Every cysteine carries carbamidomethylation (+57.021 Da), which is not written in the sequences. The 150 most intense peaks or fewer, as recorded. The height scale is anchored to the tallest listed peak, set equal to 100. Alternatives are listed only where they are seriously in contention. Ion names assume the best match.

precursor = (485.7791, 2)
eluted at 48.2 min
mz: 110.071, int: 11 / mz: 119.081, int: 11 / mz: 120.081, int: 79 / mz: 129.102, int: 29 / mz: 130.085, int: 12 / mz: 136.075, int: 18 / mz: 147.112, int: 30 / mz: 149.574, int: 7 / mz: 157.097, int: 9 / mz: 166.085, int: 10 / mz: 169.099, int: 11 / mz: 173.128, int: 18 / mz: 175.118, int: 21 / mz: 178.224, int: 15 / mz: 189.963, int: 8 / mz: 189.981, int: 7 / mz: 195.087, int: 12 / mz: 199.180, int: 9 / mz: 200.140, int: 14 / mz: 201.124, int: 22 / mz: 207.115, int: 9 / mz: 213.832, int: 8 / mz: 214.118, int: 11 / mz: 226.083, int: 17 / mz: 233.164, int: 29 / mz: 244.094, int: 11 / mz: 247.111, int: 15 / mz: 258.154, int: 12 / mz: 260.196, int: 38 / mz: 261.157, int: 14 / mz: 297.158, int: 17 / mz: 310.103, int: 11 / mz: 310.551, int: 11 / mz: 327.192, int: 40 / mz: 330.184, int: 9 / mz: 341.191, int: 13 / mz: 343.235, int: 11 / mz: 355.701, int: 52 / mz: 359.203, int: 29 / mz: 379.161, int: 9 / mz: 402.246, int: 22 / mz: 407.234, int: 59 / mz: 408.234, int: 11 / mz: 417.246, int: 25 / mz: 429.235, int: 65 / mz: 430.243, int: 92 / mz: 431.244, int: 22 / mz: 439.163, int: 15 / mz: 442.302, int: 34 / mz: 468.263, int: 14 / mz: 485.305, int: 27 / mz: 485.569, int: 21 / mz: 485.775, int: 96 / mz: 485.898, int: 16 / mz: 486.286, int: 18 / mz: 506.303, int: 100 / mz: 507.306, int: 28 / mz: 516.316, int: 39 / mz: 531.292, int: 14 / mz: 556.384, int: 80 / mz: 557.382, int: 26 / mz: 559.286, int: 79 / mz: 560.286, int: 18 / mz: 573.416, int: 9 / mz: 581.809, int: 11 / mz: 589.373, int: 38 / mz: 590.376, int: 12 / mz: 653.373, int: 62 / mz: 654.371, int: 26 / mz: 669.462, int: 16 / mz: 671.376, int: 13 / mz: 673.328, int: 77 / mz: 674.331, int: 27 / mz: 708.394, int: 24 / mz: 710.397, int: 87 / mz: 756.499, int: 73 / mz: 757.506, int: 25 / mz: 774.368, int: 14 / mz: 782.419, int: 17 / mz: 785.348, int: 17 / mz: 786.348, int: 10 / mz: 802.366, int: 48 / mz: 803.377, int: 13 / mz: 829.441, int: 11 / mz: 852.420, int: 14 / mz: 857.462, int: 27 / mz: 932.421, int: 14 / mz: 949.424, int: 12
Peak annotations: 175.118 [y1] | 417.246 [y3] | 516.316 [y4] | 653.373 [y5] | 327.192 [y5^2] | 710.397 [y6] | 355.701 [y6^2] | 857.462 [y7] | 429.235 [y7^2] | 261.157 [b2] | 233.164 [a2] | 485.775 [p^2] | 110.071 [imm. H] | 120.081 [imm. F] | 654.371 [y5 iso1]
Proposed peptide: LFGHVLER
Posterior probability: 0.99
PTMs: none; Calculated monoisotopic mass: 969.5396 Da; Mass error: +4.2 ppm; Bonds covered: 6 of 7; Protein match: Endoplasmic reticulum protein SC65 (P3h4, Q8K2B0); Organism: Mus musculus; Precursor neutral mass: 969.544 Da; Order not shown by the fragments: L6-E7

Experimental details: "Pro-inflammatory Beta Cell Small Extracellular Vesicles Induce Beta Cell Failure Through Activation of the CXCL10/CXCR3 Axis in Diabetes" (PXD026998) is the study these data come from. Taxon: Mus musculus. The sample: strain: MIN6; material: small extracellular vesicles from beta cells. Digested with trypsin. Fragmentation by HCD; spectra measured on Orbitrap Fusion Lumos.